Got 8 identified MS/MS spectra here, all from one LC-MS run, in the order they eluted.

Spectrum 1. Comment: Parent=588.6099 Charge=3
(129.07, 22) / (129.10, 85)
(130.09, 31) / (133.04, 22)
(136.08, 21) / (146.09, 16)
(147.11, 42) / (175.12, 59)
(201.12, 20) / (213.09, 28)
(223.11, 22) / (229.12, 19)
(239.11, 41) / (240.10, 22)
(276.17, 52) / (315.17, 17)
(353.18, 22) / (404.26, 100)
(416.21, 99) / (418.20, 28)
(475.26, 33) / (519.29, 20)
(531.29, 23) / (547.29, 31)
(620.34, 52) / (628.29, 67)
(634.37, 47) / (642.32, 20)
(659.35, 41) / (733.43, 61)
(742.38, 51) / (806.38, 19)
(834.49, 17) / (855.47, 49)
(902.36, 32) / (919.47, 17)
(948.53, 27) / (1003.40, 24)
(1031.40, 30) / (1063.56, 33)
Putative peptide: RVC[Carbamidomethyl]PDC[Carbamidomethyl]GGELTDTRK - very strong
Peak annotations:
(129.07, 22) [?] / (129.10, 85) [y1-H2O]
(130.09, 31) [y1-NH3] / (133.04, 22) [C(cam) immonium]
(136.08, 21) [?] / (146.09, 16) [?]
(147.11, 42) [y1] / (175.12, 59) [?]
(201.12, 20) [?] / (213.09, 28) [?]
(223.11, 22) [?] / (229.12, 19) [?]
(239.11, 41) [?] / (240.10, 22) [?]
(276.17, 52) [?] / (315.17, 17) [?]
(353.18, 22) [?] / (404.26, 100) [y3]
(416.21, 99) [b3] / (418.20, 28) [?]
(475.26, 33) [?] / (519.29, 20) [y4]
(531.29, 23) [?] / (547.29, 31) [?]
(620.34, 52) [y5] / (628.29, 67) [b5]
(634.37, 47) [?] / (642.32, 20) [?]
(659.35, 41) [?] / (733.43, 61) [?]
(742.38, 51) [?] / (806.38, 19) [?]
(834.49, 17) [?] / (855.47, 49) [?]
(902.36, 32) [b8] / (919.47, 17) [?]
(948.53, 27) [?] / (1003.40, 24) [a9]
(1031.40, 30) [b9] / (1063.56, 33) [?]
Likely co-fragmented peptide: IDNTVYRPAK, 2+, precursor 588.82. Ions: b2 = 229.12; y5 = 634.37; y7 = 834.49; y8 = 948.53; y9 = 1063.56

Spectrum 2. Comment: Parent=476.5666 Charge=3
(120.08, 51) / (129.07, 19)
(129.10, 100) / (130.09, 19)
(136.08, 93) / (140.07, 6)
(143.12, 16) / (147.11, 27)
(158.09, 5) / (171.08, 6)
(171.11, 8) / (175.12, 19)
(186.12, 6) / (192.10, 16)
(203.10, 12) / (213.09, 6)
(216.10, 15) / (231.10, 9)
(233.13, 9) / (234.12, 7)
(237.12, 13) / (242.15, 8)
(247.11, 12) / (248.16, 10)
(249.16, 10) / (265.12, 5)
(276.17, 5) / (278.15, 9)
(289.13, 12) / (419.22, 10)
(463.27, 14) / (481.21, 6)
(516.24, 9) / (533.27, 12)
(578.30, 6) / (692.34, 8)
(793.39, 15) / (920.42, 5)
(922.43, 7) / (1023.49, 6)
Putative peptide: AGLYTETNDGKMK - very strong
Peak annotations:
(120.08, 51) [?] / (129.07, 19) [b2]
(129.10, 100) [y1-H2O] / (130.09, 19) [y1-NH3]
(136.08, 93) [Y immonium] / (140.07, 6) [?]
(143.12, 16) [?] / (147.11, 27) [y1]
(158.09, 5) [?] / (171.08, 6) [?]
(171.11, 8) [?] / (175.12, 19) [?]
(186.12, 6) [?] / (192.10, 16) [?]
(203.10, 12) [?] / (213.09, 6) [?]
(216.10, 15) [?] / (231.10, 9) [?]
(233.13, 9) [?] / (234.12, 7) [?]
(237.12, 13) [?] / (242.15, 8) [b3]
(247.11, 12) [?] / (248.16, 10) [?]
(249.16, 10) [?] / (265.12, 5) [?]
(276.17, 5) [?] / (278.15, 9) [y2]
(289.13, 12) [?] / (419.22, 10) [?]
(463.27, 14) [y4] / (481.21, 6) [?]
(516.24, 9) [?] / (533.27, 12) [?]
(578.30, 6) [y5] / (692.34, 8) [y6]
(793.39, 15) [y7] / (920.42, 5) [?]
(922.43, 7) [y8] / (1023.49, 6) [?]

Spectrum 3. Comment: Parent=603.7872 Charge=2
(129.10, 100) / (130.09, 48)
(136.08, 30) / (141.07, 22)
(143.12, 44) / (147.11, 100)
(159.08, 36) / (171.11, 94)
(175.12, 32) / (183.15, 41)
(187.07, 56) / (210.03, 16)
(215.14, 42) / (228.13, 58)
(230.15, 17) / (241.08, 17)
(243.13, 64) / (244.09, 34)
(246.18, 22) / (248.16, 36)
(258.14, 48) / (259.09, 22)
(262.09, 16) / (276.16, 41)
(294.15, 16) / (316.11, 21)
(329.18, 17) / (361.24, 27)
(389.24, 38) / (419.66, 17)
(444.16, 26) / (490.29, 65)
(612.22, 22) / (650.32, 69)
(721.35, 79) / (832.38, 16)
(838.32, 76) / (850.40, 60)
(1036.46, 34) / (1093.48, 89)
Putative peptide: LGGEEAC[Carbamidomethyl]TLEK - very strong
Peak annotations:
(129.10, 100) [y1-H2O] / (130.09, 48) [y1-NH3]
(136.08, 30) [?] / (141.07, 22) [?]
(143.12, 44) [a2] / (147.11, 100) [y1]
(159.08, 36) [int GE-CO] / (171.11, 94) [b2]
(175.12, 32) [?] / (183.15, 41) [?]
(187.07, 56) [int GE] / (210.03, 16) [?]
(215.14, 42) [int TL] / (228.13, 58) [b3]
(230.15, 17) [?] / (241.08, 17) [int EE-H2O]
(243.13, 64) [int LE] / (244.09, 34) [int GGE]
(246.18, 22) [?] / (248.16, 36) [?]
(258.14, 48) [y2-H2O] / (259.09, 22) [int EE]
(262.09, 16) [int C[Carbamidomethyl]T] / (276.16, 41) [y2]
(294.15, 16) [?] / (316.11, 21) [int GEE]
(329.18, 17) [?] / (361.24, 27) [?]
(389.24, 38) [y3] / (419.66, 17) [?]
(444.16, 26) [?] / (490.29, 65) [y4]
(612.22, 22) [?] / (650.32, 69) [y5]
(721.35, 79) [y6] / (832.38, 16) [y7-H2O]
(838.32, 76) [?] / (850.40, 60) [y7]
(1036.46, 34) [y9] / (1093.48, 89) [y10]

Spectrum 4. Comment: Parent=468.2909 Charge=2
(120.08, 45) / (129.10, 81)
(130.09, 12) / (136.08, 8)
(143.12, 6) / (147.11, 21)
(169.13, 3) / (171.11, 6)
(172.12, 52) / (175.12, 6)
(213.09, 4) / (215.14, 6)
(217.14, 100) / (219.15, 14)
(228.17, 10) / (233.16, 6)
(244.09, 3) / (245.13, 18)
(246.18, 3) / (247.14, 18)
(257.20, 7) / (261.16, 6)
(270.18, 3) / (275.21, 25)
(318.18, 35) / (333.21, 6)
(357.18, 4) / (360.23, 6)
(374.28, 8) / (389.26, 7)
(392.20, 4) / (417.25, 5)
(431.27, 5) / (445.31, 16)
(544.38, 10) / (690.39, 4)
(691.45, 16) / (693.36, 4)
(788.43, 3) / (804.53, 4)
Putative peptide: MLFVAVKK - very strong
Peak annotations:
(120.08, 45) [F immonium] / (129.10, 81) [y1-H2O]
(130.09, 12) [y1-NH3] / (136.08, 8) [?]
(143.12, 6) [int VA-CO] / (147.11, 21) [y1]
(169.13, 3) [?] / (171.11, 6) [int VA]
(172.12, 52) [?] / (175.12, 6) [?]
(213.09, 4) [?] / (215.14, 6) [?]
(217.14, 100) [a2] / (219.15, 14) [int FV-CO]
(228.17, 10) [int VK] / (233.16, 6) [int LF-CO]
(244.09, 3) [?] / (245.13, 18) [b2]
(246.18, 3) [?] / (247.14, 18) [int FV]
(257.20, 7) [y2-H2O] / (261.16, 6) [int LF]
(270.18, 3) [int VAV] / (275.21, 25) [y2]
(318.18, 35) [int FVA] / (333.21, 6) [?]
(357.18, 4) [?] / (360.23, 6) [int LFV]
(374.28, 8) [y3] / (389.26, 7) [?]
(392.20, 4) [b3] / (417.25, 5) [int FVAV]
(431.27, 5) [int LFVA] / (445.31, 16) [y4]
(544.38, 10) [y5] / (690.39, 4) [?]
(691.45, 16) [y6] / (693.36, 4) [?]
(788.43, 3) [?] / (804.53, 4) [y7]

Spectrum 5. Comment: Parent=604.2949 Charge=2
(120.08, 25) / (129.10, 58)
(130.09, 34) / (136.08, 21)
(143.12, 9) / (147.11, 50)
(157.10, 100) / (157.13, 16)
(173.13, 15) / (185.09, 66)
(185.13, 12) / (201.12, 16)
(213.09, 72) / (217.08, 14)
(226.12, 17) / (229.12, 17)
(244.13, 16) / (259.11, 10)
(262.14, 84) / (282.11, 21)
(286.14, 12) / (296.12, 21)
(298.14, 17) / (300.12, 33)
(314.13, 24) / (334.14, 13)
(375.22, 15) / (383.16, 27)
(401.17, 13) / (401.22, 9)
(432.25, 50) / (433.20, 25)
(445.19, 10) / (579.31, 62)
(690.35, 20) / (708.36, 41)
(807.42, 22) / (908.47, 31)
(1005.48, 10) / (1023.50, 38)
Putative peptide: SPDTVEFGIDK - very strong
Peak annotations:
(120.08, 25) [F immonium] / (129.10, 58) [y1-H2O]
(130.09, 34) [y1-NH3] / (136.08, 21) [?]
(143.12, 9) [?] / (147.11, 50) [y1]
(157.10, 100) [a2] / (157.13, 16) [?]
(173.13, 15) [int TV-CO] / (185.09, 66) [b2]
(185.13, 12) [?] / (201.12, 16) [int TV]
(213.09, 72) [int PD] / (217.08, 14) [int DT]
(226.12, 17) [?] / (229.12, 17) [int VE]
(244.13, 16) [y2-H2O] / (259.11, 10) [?]
(262.14, 84) [y2] / (282.11, 21) [b3-H2O]
(286.14, 12) [int GID] / (296.12, 21) [int PDT-H2O]
(298.14, 17) [?] / (300.12, 33) [b3]
(314.13, 24) [int PDT] / (334.14, 13) [int EFG]
(375.22, 15) [y3] / (383.16, 27) [b4-H2O]
(401.17, 13) [b4] / (401.22, 9) [?]
(432.25, 50) [y4] / (433.20, 25) [?]
(445.19, 10) [int DTVE] / (579.31, 62) [y5]
(690.35, 20) [y6-H2O] / (708.36, 41) [y6]
(807.42, 22) [y7] / (908.47, 31) [y8]
(1005.48, 10) [y9-H2O] / (1023.50, 38) [y9]

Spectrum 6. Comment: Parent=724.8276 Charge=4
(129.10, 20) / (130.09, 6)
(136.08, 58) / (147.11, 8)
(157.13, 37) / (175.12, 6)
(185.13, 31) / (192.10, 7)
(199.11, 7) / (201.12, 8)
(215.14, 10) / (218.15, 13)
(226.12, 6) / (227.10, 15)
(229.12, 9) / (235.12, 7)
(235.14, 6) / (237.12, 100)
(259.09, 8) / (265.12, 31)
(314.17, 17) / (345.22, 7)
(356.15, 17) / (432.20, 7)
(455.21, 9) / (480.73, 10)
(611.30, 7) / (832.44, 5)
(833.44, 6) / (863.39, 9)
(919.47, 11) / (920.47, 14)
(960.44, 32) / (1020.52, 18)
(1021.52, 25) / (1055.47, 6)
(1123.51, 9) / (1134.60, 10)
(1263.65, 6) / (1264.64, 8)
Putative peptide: TYVEENKYYEPEEVYPHDYTEAK - strong
Peak annotations:
(129.10, 20) [y1-H2O] / (130.09, 6) [y1-NH3]
(136.08, 58) [Y immonium] / (147.11, 8) [y1]
(157.13, 37) [?] / (175.12, 6) [?]
(185.13, 31) [?] / (192.10, 7) [?]
(199.11, 7) [int EP-CO] / (201.12, 8) [y2-NH3]
(215.14, 10) [?] / (218.15, 13) [y2]
(226.12, 6) [?] / (227.10, 15) [int EP]
(229.12, 9) [int VE] / (235.12, 7) [int PH]
(235.14, 6) [?] / (237.12, 100) [a2]
(259.09, 8) [int EE] / (265.12, 31) [b2]
(314.17, 17) [?] / (345.22, 7) [?]
(356.15, 17) [int EPE] / (432.20, 7) [y7++]
(455.21, 9) [int PEEV] / (480.73, 10) [y8++]
(611.30, 7) [y5] / (832.44, 5) [?]
(833.44, 6) [?] / (863.39, 9) [y7]
(919.47, 11) [?] / (920.47, 14) [?]
(960.44, 32) [y8] / (1020.52, 18) [?]
(1021.52, 25) [?] / (1055.47, 6) [?]
(1123.51, 9) [y9] / (1134.60, 10) [?]
(1263.65, 6) [?] / (1264.64, 8) [?]

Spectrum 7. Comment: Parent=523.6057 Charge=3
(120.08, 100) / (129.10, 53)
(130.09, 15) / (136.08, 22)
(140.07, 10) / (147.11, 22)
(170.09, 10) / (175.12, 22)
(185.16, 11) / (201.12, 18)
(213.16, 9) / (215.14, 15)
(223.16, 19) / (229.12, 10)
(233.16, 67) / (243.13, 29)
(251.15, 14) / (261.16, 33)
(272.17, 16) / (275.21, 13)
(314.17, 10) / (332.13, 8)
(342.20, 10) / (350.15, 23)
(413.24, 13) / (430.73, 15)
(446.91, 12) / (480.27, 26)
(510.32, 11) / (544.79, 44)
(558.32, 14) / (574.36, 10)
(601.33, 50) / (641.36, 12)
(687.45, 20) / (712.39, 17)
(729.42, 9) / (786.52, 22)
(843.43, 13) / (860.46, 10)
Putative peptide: ETHLEVMAMVRPR - very strong
Peak annotations:
(120.08, 100) [?] / (129.10, 53) [?]
(130.09, 15) [?] / (136.08, 22) [?]
(140.07, 10) [?] / (147.11, 22) [?]
(170.09, 10) [?] / (175.12, 22) [y1]
(185.16, 11) [?] / (201.12, 18) [?]
(213.16, 9) [?] / (215.14, 15) [?]
(223.16, 19) [?] / (229.12, 10) [?]
(233.16, 67) [?] / (243.13, 29) [?]
(251.15, 14) [?] / (261.16, 33) [?]
(272.17, 16) [y2] / (275.21, 13) [?]
(314.17, 10) [?] / (332.13, 8) [?]
(342.20, 10) [int LEV] / (350.15, 23) [b3-H2O]
(413.24, 13) [?] / (430.73, 15) [y7++]
(446.91, 12) [y11+++] / (480.27, 26) [y8++]
(510.32, 11) [y4-NH3] / (544.79, 44) [y9++]
(558.32, 14) [?] / (574.36, 10) [?]
(601.33, 50) [y10++] / (641.36, 12) [y5-NH3]
(687.45, 20) [?] / (712.39, 17) [y6-NH3]
(729.42, 9) [y6] / (786.52, 22) [?]
(843.43, 13) [y7-NH3] / (860.46, 10) [y7]

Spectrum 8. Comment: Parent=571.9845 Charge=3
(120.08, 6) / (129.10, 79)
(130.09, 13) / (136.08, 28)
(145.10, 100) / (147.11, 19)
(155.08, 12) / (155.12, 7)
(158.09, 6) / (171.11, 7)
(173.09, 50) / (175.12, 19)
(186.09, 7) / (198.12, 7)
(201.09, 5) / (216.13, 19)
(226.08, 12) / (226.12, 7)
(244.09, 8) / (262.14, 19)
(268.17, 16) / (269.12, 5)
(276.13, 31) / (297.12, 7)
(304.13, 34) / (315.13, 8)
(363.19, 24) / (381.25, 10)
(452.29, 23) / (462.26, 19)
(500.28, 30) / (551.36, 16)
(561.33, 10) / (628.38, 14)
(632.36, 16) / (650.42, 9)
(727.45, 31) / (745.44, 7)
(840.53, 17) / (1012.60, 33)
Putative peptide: TAENASKPGLLAVVTDK - very strong
Peak annotations:
(120.08, 6) [?] / (129.10, 79) [y1-H2O]
(130.09, 13) [y1-NH3] / (136.08, 28) [?]
(145.10, 100) [a2] / (147.11, 19) [y1]
(155.08, 12) [b2-H2O] / (155.12, 7) [?]
(158.09, 6) [int NA-CO] / (171.11, 7) [int GL]
(173.09, 50) [b2] / (175.12, 19) [?]
(186.09, 7) [int NA] / (198.12, 7) [int SK-H2O]
(201.09, 5) [int AE] / (216.13, 19) [int SK]
(226.08, 12) [int EN-H2O] / (226.12, 7) [?]
(244.09, 8) [int EN] / (262.14, 19) [y2]
(268.17, 16) [int PGL] / (269.12, 5) [?]
(276.13, 31) [?] / (297.12, 7) [int AEN-H2O]
(304.13, 34) [?] / (315.13, 8) [int AEN]
(363.19, 24) [y3] / (381.25, 10) [int PGLL]
(452.29, 23) [int PGLLA] / (462.26, 19) [y4]
(500.28, 30) [?] / (551.36, 16) [int PGLLAV]
(561.33, 10) [y5] / (628.38, 14) [?]
(632.36, 16) [y6] / (650.42, 9) [?]
(727.45, 31) [?] / (745.44, 7) [y7]
(840.53, 17) [?] / (1012.60, 33) [y10]

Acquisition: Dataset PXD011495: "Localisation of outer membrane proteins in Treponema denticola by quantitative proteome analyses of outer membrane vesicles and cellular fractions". The sample analysed here came from Treponema denticola ATCC 35405. SDS-PAGE for 6 min, in-gel trypsin digestion, Orbitrap (Q Exactive) LC-MS/MS, label-free quantification with MaxQuant. The sample: strain: ATCC 35405. The protein sample was treated with trypsin for digestion. Recorded on Q Exactive.